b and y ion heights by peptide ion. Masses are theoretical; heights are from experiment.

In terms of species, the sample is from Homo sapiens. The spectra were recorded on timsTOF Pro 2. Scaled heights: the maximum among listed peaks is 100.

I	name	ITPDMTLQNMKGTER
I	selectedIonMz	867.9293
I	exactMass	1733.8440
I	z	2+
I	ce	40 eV
304.162;21.2 = y2+
462.231;100.0 = y4+
835.409;22.6 = y7+
900.450;7.3 = b8+
963.468;18.2 = y8+
1076.552;8.8 = y9+
1423.667;41.6 = y12+
1520.720;7.3 = y13+

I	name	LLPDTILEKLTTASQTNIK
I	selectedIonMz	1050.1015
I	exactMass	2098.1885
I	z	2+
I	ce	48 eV
653.387;58.8 = b6+
690.378;21.6 = y6+
761.415;78.4 = y7+
862.463;90.2 = y8+
963.511;100.0 = y9+
1023.608;19.6 = b9+
1076.595;21.6 = y10+
1204.690;23.5 = y11+
1446.816;41.2 = y13+
1559.900;19.6 = y14+

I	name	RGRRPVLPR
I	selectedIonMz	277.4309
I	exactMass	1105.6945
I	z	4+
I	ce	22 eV
185.619;98.5 = b3++
272.172;94.0 = y2+
369.243;100.0 = y6++
370.231;67.2 = b3+
484.324;59.7 = y4+
581.377;65.7 = y5+
623.385;76.1 = b5+

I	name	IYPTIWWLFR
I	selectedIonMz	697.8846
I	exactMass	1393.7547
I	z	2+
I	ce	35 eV
277.155;27.0 = b2+
435.271;47.2 = y3+
621.351;79.8 = y4+
807.430;57.3 = y5+
920.514;37.1 = y6+
1021.562;80.9 = y7+
1118.615;100.0 = y8+

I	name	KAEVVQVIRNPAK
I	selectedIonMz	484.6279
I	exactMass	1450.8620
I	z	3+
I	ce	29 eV
315.203;18.9 = y3+
329.182;24.5 = b3+
428.250;70.8 = b4+
429.246;12.3 = y4+
463.283;39.6 = y8++
512.319;91.5 = b9++
512.817;21.7 = y9++
527.319;41.5 = b5+
562.351;36.8 = y10++
569.341;100.0 = b10++
585.347;51.9 = y5+
617.867;47.2 = b11++
626.872;12.3 = y11++
655.377;12.3 = b6+
662.391;54.7 = y12++
698.431;35.8 = y6+
797.499;24.5 = y7+
925.558;28.3 = y8+
1024.626;25.5 = y9+
1137.674;26.4 = b10+

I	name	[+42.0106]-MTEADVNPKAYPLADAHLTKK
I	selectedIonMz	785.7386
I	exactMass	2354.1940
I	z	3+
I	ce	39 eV
275.106;16.4 = b2+
489.340;76.1 = y4+
547.322;74.6 = y10++
590.213;31.3 = b5+
697.436;35.8 = y6+
776.946;100.0 = y14++
883.500;16.4 = y8+
883.502;49.2 = y16++
976.534;29.9 = y18++
1091.579;14.9 = y20++
1093.636;50.7 = y10+

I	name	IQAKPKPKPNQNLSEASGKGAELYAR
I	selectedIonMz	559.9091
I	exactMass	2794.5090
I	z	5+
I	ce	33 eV
242.150;55.4 = b2+
313.187;12.0 = b3+
454.253;41.3 = y8++
482.764;71.7 = y9++
522.303;50.0 = y4+
526.280;62.0 = y10++
561.799;59.8 = y11++
615.870;10.9 = b11++
626.320;100.0 = y12++
651.346;46.7 = y5+
669.836;48.9 = y13++
672.891;13.0 = b12++
722.383;12.0 = y6+
726.378;13.0 = y14++
779.405;68.5 = y7+
891.577;25.0 = b8+
964.521;23.9 = y9+
1051.553;13.0 = y10+
1122.590;48.9 = y11+

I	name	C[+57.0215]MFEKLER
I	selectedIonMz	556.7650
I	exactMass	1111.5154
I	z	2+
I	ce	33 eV
292.078;51.1 = b2+
304.162;36.6 = y2+
417.246;44.3 = y3+
439.147;32.1 = b3+
545.341;98.5 = y4+
674.383;68.7 = y5+
696.284;9.2 = b5+
821.452;100.0 = y6+
938.411;31.3 = b7+
952.492;8.4 = y7+

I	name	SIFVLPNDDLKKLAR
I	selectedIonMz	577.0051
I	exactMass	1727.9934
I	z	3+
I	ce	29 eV
348.192;15.9 = b3+
359.240;17.2 = y3+
447.260;8.3 = b4+
479.788;34.5 = y8++
536.809;47.6 = y9++
585.336;100.0 = y10++
615.430;32.4 = y5+
641.878;66.2 = y11++
691.412;40.0 = y12++
728.514;26.2 = y6+
764.946;41.4 = y13++
843.541;31.7 = y7+
1072.611;14.5 = y9+
1169.664;6.9 = y10+
1282.748;13.8 = y11+

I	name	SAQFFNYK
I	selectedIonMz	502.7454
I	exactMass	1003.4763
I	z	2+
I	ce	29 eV
287.135;25.0 = b3+
310.176;100.0 = y2+
424.219;78.6 = y3+
434.203;59.5 = b4+
571.287;84.5 = y4+
718.356;82.1 = y5+
846.414;54.8 = y6+
917.452;11.9 = y7+

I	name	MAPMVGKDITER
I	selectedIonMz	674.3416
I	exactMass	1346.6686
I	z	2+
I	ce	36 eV
203.085;73.8 = b2+
518.293;100.0 = y4+
530.247;28.6 = b5+
633.320;52.4 = y5+
818.437;81.0 = y7+
917.505;57.1 = y8+

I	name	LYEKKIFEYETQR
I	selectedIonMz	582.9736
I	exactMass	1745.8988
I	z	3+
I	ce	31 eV
404.225;59.4 = y3+
533.268;30.2 = y4+
607.314;100.0 = y9++
696.331;22.9 = y5+
817.415;62.5 = y12++
825.374;10.4 = y6+
972.442;26.0 = y7+
1085.526;11.5 = y8+
1213.621;22.9 = y9+

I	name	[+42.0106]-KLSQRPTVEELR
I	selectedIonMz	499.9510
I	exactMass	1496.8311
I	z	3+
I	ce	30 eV
284.197;26.0 = b2+
323.182;7.3 = y5++
417.246;100.0 = y3+
541.304;20.6 = b9++
546.288;92.1 = y4+
655.389;13.9 = b5+
746.404;41.8 = y6+
752.441;6.1 = b6+
843.457;40.6 = y7+

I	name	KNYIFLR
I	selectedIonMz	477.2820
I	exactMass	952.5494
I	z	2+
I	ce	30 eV
243.145;44.1 = b2+
288.203;97.1 = y2+
406.208;42.7 = b3+
435.271;54.4 = y3+
519.293;45.6 = b4+
548.355;70.6 = y4+
711.419;100.0 = y5+
825.462;89.7 = y6+